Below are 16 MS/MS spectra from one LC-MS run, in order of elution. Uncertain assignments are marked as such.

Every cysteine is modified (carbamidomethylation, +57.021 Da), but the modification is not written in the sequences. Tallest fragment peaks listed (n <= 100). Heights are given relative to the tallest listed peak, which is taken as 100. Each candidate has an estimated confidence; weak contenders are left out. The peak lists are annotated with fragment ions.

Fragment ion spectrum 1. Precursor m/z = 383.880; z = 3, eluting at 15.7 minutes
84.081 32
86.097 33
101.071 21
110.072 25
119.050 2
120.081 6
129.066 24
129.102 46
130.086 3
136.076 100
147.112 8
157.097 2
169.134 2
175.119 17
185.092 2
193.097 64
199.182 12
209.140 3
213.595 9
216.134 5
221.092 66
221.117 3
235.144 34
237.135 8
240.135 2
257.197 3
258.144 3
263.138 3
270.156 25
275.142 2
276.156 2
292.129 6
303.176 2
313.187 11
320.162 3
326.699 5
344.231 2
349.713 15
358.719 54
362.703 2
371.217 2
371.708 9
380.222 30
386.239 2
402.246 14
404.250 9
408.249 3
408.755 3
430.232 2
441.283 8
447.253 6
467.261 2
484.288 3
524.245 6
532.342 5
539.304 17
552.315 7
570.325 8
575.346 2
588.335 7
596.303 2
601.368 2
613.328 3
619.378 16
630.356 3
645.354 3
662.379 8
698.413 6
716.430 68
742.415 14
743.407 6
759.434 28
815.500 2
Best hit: unassigned

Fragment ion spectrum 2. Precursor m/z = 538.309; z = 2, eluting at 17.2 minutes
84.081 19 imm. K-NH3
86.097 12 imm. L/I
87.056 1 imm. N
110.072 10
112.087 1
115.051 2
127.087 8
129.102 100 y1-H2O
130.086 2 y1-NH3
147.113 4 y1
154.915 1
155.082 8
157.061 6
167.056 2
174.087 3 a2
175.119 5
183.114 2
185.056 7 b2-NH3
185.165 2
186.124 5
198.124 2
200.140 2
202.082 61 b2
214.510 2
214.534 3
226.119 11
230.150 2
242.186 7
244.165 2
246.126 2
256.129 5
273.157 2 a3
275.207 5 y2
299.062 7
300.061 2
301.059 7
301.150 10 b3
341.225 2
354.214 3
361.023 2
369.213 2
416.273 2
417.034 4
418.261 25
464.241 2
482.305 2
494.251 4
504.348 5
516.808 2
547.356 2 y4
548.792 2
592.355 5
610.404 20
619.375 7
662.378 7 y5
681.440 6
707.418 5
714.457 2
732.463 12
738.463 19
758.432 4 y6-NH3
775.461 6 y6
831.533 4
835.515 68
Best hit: SNVLDTK(carb)KK
ID confidence: 80%
Other contenders: anything else (20%)

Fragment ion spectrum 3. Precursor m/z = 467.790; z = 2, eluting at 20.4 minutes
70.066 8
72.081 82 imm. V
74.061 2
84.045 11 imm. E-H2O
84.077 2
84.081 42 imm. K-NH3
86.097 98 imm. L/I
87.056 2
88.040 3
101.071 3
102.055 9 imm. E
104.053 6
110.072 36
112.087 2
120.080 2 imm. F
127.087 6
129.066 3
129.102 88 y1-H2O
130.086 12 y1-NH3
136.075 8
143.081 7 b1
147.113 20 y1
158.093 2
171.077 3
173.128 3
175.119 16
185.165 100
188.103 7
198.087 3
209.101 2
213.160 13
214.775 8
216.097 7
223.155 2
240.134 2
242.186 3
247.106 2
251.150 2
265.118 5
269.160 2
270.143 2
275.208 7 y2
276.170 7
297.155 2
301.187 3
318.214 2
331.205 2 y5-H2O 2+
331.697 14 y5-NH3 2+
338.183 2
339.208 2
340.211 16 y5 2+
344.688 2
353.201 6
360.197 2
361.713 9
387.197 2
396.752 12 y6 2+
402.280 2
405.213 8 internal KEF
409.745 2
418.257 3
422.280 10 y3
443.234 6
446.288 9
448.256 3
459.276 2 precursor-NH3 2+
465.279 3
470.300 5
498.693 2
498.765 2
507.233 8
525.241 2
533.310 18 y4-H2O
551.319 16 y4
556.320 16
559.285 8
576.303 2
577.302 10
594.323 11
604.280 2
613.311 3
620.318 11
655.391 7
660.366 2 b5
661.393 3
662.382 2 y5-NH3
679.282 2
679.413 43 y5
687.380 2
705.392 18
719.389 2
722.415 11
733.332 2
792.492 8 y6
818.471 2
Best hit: (carb)-VIKEFKK
ID confidence: 75%
Other contenders: anything else (25%)

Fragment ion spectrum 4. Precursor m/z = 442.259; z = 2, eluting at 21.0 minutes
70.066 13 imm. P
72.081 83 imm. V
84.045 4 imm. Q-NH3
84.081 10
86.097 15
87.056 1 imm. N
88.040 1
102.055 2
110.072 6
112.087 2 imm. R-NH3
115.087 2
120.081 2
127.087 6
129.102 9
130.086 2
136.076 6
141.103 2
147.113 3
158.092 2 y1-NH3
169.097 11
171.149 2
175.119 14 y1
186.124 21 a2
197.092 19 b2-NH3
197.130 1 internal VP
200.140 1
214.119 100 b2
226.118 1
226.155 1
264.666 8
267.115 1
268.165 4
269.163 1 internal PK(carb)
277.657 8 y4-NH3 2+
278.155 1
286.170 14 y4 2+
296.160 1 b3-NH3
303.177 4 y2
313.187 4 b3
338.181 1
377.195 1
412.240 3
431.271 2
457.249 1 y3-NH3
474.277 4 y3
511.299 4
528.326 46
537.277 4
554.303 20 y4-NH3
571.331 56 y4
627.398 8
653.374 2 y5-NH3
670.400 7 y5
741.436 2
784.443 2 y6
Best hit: VNVPK(carb)QR
ID confidence: 90%
Other contenders: nothing close
Protein match: 60S ribosomal protein L44 (DPMN_042381, A0A9D4CYG6); Protein positions: 2-8

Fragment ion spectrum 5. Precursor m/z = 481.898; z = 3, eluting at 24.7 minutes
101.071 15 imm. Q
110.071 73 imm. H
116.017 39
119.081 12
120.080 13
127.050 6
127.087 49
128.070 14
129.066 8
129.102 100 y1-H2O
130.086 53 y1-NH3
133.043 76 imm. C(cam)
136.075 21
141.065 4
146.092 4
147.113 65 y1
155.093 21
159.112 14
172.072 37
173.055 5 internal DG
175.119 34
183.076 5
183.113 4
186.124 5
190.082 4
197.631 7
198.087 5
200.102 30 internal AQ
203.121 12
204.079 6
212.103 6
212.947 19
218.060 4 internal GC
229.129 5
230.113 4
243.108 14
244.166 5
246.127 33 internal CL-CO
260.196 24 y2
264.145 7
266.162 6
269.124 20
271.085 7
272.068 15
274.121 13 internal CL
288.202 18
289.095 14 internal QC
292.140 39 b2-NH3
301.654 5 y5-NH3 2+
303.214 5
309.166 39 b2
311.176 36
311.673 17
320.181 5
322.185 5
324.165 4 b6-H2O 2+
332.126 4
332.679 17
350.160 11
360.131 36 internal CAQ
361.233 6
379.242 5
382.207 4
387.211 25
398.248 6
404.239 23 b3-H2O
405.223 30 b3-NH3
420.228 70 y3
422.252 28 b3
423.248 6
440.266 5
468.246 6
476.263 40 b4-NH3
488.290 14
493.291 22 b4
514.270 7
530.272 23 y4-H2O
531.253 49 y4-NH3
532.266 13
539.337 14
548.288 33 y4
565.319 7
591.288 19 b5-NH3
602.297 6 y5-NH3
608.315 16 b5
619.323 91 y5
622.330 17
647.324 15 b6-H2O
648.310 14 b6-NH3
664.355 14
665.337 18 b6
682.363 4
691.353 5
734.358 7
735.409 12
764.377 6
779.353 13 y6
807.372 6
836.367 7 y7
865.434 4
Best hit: HK(carb)LADGCAQCLK
ID confidence: 90%
Other contenders: nothing close

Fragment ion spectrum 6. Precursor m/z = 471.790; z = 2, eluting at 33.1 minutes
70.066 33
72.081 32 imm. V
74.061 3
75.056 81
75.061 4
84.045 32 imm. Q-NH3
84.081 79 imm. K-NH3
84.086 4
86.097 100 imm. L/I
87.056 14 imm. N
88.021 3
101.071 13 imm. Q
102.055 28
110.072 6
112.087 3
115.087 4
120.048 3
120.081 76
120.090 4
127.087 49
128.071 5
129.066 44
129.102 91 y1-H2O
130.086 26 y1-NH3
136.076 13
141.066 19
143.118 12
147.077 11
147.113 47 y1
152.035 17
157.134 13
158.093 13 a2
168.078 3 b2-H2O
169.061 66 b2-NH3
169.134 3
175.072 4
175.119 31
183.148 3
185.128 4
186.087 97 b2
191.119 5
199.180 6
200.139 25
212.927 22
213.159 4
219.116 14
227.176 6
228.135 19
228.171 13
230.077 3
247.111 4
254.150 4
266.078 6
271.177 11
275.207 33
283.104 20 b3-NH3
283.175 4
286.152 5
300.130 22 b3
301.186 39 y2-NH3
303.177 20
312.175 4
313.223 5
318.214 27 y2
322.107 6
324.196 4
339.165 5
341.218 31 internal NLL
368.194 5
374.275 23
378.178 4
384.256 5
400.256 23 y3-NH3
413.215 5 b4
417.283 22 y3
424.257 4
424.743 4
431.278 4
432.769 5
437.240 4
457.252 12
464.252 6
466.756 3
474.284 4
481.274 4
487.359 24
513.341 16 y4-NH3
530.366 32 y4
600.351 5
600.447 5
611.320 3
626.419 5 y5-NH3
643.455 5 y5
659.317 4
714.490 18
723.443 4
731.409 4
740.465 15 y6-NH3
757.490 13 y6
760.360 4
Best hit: GQNLLVK(carb)K
ID confidence: 90%
Other contenders: nothing close
Protein match: Calreticulin (DPMN_030533, A0A9D4RI67); Protein positions: 153-160

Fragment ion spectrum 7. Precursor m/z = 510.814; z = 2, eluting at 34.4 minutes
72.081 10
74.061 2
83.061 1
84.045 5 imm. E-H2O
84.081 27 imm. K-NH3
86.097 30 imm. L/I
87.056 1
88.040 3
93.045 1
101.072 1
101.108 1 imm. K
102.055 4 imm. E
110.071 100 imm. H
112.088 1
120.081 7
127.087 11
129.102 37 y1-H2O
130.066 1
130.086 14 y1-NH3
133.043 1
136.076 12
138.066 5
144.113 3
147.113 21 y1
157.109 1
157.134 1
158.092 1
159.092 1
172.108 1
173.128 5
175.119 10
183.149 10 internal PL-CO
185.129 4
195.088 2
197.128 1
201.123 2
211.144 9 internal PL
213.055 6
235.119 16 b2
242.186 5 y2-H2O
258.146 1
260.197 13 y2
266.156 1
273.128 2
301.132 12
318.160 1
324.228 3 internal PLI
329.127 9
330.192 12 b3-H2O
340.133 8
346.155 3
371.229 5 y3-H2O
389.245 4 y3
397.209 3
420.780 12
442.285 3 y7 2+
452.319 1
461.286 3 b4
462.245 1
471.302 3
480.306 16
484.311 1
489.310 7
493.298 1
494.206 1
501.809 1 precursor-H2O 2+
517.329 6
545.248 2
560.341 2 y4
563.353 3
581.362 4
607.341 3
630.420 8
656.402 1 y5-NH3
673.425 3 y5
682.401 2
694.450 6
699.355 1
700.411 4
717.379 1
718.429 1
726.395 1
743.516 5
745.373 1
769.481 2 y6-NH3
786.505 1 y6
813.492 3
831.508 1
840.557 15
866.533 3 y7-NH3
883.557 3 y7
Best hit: HPLIK(carb)ELK
ID confidence: 90%
Other contenders: nothing close
Protein match: Histidine kinase/HSP90-like ATPase domain-containing protein (DPMN_005153, A0A9D4MS56); Protein positions: 691-698

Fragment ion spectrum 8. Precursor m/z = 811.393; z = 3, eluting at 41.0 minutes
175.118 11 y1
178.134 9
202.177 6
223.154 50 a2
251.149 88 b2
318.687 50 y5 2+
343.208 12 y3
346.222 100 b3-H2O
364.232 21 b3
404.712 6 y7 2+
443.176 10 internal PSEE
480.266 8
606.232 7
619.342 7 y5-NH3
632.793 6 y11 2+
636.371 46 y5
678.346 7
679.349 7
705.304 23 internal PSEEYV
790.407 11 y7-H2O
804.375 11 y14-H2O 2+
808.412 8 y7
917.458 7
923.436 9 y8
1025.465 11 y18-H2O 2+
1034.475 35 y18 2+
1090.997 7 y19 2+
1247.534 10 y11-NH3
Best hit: HLLPSEEYVVPEDDGDHRPAR with an M+1 precursor
ID confidence: 90%
Other contenders: nothing close
Protein match: Acetyl-coenzyme A synthetase (DPMN_081476, A0A9D3Y8W3); Protein positions: 234-254

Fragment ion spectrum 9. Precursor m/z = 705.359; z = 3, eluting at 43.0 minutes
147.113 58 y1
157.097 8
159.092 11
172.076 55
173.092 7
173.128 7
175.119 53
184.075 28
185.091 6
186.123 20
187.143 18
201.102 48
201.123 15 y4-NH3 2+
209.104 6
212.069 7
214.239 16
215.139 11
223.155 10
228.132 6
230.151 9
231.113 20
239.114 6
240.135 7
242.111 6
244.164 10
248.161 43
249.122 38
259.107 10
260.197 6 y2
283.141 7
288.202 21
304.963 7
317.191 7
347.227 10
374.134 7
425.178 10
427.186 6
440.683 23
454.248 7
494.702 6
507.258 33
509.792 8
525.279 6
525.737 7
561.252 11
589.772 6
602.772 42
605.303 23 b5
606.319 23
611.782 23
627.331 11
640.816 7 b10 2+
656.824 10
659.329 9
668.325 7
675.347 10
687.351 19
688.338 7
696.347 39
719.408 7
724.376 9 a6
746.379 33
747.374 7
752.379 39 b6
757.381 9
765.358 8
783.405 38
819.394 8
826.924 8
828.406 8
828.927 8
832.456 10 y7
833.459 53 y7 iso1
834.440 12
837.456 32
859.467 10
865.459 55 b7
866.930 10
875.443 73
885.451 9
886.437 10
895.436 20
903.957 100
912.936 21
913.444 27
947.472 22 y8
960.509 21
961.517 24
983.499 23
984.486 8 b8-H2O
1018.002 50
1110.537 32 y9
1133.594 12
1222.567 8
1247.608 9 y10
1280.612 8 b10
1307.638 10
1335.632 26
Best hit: VRDYAFIHYDERESALK with an M+2 precursor
ID confidence: 99%
Other contenders: nothing close
Protein match: RRM domain-containing protein (DPMN_181080, A0A9D4DDS2); Protein positions: 404-420

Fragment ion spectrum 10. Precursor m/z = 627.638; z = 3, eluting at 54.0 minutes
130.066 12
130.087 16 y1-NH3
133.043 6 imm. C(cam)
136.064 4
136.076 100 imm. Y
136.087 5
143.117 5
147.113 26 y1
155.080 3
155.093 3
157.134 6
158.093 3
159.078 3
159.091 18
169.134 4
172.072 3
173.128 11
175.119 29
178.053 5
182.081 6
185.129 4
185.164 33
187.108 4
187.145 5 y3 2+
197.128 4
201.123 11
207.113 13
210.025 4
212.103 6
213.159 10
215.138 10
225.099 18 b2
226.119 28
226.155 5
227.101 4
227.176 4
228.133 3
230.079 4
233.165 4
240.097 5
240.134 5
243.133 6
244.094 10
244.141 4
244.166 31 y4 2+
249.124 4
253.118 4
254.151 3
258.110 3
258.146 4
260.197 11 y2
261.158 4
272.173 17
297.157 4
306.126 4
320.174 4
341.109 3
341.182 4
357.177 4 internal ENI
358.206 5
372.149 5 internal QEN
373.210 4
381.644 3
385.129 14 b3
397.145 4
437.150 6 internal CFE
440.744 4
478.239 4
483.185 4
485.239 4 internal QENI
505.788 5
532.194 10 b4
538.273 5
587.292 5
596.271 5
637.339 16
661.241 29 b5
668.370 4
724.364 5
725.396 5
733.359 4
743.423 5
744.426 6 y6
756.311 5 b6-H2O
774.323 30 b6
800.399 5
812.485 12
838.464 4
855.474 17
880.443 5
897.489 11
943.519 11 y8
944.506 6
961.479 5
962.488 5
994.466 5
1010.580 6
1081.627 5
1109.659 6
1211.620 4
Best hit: SHCFELYAQQENIIK with an M+1 precursor
ID confidence: 95%
Other contenders: nothing close
Protein match: Cytohesin-1 (DPMN_035267, A0A9D4RKV2); Protein positions: 291-305

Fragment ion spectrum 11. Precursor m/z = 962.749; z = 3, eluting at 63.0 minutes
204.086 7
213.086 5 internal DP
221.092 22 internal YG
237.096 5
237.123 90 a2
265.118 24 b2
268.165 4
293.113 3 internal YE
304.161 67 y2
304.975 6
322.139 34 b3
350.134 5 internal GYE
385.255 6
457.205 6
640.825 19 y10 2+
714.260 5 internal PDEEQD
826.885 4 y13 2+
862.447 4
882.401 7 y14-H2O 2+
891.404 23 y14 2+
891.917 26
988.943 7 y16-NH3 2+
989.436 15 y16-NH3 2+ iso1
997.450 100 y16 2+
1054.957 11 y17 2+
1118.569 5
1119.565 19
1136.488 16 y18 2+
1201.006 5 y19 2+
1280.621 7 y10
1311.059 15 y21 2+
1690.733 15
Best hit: TYGYEYDPDEEQDFAEMVKRDER with an M+1 precursor
ID confidence: 90%
Other contenders: nothing close
Protein match: Reticulocalbin-3 (DPMN_033886, A0A9D4M4L9); Protein positions: 135-157

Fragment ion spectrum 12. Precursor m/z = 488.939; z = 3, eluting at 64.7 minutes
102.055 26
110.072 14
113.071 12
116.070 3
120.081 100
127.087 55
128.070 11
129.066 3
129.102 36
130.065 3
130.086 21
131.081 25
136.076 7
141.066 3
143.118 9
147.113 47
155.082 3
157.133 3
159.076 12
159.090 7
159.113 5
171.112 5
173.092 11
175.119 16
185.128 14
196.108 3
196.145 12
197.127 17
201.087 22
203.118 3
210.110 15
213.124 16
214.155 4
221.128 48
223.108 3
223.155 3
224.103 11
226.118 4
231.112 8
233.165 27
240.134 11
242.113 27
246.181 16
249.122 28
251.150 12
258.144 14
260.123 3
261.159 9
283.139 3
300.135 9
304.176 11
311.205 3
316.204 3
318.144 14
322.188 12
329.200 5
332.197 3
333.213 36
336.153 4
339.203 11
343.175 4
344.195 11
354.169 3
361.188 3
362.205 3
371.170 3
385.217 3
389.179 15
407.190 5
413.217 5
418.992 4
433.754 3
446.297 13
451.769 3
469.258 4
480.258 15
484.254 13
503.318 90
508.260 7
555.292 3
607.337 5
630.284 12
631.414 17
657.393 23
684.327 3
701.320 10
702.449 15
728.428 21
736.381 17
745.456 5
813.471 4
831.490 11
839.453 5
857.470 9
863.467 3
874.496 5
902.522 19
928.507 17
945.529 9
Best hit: not identified

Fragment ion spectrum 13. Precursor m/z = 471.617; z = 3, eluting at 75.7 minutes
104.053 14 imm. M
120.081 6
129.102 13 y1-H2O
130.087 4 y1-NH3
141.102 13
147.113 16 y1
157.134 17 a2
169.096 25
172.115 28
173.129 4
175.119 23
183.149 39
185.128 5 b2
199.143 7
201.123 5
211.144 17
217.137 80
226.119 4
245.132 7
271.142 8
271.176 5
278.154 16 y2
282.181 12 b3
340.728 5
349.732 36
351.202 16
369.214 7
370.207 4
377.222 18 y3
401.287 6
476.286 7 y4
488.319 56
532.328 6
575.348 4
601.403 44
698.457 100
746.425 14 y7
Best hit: LAPALSLGNVVVMK with an M+1 precursor
ID confidence: 99%
Other contenders: nothing close
Protein match: aldehyde dehydrogenase (NAD(+)) (DPMN_103504, A0A9D4HA63); Protein positions: 199-212

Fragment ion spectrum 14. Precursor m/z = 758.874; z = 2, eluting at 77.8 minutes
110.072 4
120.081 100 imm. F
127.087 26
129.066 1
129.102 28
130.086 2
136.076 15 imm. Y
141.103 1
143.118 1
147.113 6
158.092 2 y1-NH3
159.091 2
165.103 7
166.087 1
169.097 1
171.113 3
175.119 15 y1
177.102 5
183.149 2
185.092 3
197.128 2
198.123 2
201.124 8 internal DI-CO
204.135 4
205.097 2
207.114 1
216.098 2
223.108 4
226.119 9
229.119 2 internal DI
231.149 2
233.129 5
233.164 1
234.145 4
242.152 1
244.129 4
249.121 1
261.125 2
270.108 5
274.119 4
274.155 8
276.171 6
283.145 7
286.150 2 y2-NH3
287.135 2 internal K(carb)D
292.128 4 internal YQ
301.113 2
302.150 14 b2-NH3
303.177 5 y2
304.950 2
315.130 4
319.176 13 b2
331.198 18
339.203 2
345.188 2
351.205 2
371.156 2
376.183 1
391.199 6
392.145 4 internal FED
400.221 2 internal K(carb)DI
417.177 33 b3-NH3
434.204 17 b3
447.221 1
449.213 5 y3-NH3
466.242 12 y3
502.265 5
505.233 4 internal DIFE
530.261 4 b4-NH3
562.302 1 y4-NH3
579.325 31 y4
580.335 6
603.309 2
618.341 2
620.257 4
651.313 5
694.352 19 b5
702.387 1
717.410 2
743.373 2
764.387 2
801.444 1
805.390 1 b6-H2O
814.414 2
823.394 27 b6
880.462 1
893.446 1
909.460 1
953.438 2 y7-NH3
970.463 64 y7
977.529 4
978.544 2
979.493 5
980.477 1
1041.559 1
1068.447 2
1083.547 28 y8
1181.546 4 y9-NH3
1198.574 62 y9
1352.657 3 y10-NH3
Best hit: FK(carb)DIFEDIYQR
ID confidence: 90%
Other contenders: nothing close
Protein match: Isocitrate dehydrogenase [NADP] (DPMN_020982, A0A9D4NM55); Protein positions: 260-270

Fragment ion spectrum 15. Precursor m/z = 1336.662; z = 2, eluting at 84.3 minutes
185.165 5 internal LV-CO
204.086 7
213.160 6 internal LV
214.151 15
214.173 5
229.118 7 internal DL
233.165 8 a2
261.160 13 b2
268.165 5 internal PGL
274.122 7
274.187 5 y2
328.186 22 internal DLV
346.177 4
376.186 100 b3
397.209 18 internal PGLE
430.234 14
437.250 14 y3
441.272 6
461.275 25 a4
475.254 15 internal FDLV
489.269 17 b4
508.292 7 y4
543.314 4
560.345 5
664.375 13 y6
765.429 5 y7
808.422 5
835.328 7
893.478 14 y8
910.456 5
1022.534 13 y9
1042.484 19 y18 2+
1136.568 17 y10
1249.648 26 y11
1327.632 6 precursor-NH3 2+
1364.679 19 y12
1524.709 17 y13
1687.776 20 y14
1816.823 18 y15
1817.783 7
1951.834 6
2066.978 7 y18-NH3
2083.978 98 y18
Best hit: LFDLVPGLEYCDLNEQTGVAYVR with an M+1 precursor
ID confidence: 99%
Other contenders: nothing close
Protein match: RRM domain-containing protein (DPMN_064743, A0A9D4CCS4); Protein positions: 320-342

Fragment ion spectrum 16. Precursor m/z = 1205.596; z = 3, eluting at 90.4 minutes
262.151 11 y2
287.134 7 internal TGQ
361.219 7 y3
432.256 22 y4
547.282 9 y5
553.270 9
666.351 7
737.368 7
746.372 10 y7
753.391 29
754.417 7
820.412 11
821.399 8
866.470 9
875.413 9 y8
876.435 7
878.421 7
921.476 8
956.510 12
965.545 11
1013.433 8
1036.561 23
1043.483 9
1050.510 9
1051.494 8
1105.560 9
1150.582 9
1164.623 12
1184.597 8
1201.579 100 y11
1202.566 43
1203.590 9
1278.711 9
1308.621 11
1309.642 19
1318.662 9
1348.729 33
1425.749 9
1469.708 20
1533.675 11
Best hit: GNGGTGEEPLPEGLFWLLLTGQM(ox)PTQEQADAVSR
ID confidence: 90%
Other contenders: nothing close

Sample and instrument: The sample comes from Dreissena polymorpha. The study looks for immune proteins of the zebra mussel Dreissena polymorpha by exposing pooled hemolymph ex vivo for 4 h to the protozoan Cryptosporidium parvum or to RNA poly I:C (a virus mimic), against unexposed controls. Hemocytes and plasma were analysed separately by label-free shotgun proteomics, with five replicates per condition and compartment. The peptides result from digestion with trypsin. The data come from Q Exactive HF.